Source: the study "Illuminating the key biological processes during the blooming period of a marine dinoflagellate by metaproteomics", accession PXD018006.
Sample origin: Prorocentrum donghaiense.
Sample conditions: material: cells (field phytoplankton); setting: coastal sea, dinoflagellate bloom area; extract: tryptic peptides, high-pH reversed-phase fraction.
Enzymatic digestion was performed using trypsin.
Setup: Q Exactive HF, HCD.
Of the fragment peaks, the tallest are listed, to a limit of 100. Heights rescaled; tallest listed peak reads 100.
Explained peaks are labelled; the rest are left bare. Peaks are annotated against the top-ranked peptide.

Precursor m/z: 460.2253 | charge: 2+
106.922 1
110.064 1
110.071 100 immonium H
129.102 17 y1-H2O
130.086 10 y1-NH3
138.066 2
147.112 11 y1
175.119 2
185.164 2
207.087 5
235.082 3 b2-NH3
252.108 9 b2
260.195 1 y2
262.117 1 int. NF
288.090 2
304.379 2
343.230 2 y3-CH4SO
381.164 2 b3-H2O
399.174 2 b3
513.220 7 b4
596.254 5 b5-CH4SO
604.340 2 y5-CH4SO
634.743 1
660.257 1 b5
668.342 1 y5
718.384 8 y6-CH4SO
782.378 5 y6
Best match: HNFNM(ox)LK
Chance of being right: 99%
Next best: nothing close
Formula: C40H62N12O11S
Bond coverage: 6 of 6
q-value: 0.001
Neutral mass: 918.436 Da